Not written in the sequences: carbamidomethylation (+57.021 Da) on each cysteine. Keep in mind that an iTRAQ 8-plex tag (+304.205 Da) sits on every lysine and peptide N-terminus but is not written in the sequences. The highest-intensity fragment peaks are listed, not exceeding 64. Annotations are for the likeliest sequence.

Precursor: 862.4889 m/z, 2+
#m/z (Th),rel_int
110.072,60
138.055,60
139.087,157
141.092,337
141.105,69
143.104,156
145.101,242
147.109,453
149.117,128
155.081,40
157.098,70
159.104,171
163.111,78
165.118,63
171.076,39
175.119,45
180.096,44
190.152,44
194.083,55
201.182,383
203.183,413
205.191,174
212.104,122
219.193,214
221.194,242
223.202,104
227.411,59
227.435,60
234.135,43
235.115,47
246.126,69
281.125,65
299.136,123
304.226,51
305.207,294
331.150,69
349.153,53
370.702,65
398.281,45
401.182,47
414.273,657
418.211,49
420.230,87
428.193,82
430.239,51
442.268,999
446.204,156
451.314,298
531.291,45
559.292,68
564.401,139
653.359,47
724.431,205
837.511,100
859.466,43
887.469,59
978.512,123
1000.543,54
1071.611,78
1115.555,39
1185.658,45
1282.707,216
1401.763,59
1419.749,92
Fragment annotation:
- 442.27: b1
- 414.27: a1
- 451.31: y1
- 1282.71: y8
- 724.43: y3
- 446.20: internal-PNSF
- 564.40: y2
- 299.14: internal-PNS
- 837.51: y4
- 1071.61: y6
- 281.13: internal-PNS-H2O
- 370.70: b4^2
- 110.07: immonium H
- 887.47: b5
- 1000.54: b6
- 653.36: b3
- 1185.66: y7
- 859.47: a5
Candidates, best first:
  HPNSFICLK - very high
Modifications: only the fixed ones | Explained intensity: 39% | Backbone bonds with an ion: 8 of 8 | Residues the ladder does not order: none

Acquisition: The origin of the sample is Capra hircus. Sample conditions: strain: Anhui white goat; material: ovary; itraq mix: prepubertal and pubertal ovaries. Digestion protease: trypsin. Data were collected on Q Exactive HF.